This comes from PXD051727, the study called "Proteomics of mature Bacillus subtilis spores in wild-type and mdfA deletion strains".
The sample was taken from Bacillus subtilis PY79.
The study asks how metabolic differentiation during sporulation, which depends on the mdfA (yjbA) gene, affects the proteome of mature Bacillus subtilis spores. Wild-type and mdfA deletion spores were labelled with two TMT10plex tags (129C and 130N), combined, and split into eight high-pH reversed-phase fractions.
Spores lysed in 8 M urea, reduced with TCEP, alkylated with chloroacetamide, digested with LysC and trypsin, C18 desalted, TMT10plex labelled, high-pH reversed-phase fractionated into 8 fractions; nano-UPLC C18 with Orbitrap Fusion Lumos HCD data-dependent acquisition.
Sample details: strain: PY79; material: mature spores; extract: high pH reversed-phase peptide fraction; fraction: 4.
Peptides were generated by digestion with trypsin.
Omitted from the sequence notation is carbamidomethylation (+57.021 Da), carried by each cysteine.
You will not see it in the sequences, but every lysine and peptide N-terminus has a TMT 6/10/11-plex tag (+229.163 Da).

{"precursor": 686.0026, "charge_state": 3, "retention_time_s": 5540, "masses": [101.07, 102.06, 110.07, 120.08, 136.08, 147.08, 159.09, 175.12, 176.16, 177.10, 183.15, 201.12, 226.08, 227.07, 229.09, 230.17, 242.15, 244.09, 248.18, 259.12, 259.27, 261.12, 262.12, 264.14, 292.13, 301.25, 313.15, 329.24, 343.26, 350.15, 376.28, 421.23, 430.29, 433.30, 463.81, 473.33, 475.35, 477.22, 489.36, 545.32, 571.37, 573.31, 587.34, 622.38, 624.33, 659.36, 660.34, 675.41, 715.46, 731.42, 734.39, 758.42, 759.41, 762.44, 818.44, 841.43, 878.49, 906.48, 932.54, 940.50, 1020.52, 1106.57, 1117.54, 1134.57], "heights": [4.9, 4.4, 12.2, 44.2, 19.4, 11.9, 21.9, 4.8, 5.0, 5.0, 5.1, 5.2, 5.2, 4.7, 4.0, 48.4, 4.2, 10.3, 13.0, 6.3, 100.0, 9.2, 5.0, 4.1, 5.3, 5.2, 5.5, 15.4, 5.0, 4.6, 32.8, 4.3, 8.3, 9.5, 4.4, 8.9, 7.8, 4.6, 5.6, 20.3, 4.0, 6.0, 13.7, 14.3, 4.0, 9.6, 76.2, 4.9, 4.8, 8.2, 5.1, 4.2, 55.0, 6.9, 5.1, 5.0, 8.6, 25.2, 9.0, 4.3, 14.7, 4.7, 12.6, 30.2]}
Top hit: VTN[+0.9840]DVFNNIQYWANQ (99%)
Chemical formula: C90[13C]4H135N22[15N]O29
Explained intensity: 57%
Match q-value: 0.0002
From protein: Extracellular metalloprotease (mpr, P39790)
Protein positions: 299-313
Observed mass: 2054.986 Da
Order not fixed by the main ion series: I9-A13
Matched peaks:
Q immonium	101.07
F immonium	120.08
Y immonium	136.08
y1	147.08
W immonium	159.09
int. NN	229.09
whole tag	230.17
int. IQ	242.15
y2-17	244.09
y2	261.12
int. FN	262.12
int. QY-28	264.14
int. QY	292.13
a1	301.25
b1	329.24
int. YW	350.15
b2	430.29
b3	545.32
b4	660.34
a5	731.42
b5	759.41
a6	878.49
b6	906.48
b7	1020.52
a8	1106.57
b8-17	1117.54
b8	1134.57